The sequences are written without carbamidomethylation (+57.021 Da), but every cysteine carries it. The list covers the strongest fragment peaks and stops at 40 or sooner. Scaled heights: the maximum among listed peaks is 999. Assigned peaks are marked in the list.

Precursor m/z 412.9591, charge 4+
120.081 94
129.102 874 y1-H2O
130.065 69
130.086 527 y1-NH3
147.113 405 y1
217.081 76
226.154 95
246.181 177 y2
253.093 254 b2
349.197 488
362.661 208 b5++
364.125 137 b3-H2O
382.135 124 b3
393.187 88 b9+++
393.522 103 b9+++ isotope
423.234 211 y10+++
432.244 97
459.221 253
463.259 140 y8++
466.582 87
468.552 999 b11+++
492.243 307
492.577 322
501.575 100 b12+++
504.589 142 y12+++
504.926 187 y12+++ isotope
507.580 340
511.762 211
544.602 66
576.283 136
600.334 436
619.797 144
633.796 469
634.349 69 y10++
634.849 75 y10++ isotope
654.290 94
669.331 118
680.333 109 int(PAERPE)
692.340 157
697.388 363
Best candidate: HDEWRPAERPEVK, probability 99%
Molecular formula: C72H109N23O22
Precursor mass error: -2.7 ppm
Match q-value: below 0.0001
From protein: Titin isoform X1 (LOC113495447, A0A7E5VNR1)
Position in protein: 3105-3117
Observed mass: 1647.807 Da
Order not fixed by the main ion series: W4-R5, P6-R9, P10-E11

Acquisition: Sample origin: Trichoplusia ni. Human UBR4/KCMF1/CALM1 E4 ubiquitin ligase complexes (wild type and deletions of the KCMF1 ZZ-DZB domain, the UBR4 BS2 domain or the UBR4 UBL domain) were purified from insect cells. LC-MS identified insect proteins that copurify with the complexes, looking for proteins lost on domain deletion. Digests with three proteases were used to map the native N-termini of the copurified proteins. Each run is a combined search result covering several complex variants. Conditions of this sample: strain: High Five cells; material: purified recombinant human UBR4/KCMF1/CALM1 complex with copurified insect proteins; extract: HisTrap affinity and size-exclusion purification. Digestion was done with trypsin. The mass spectrometer used was Orbitrap Exploris 480, with HCD as the fragmentation method.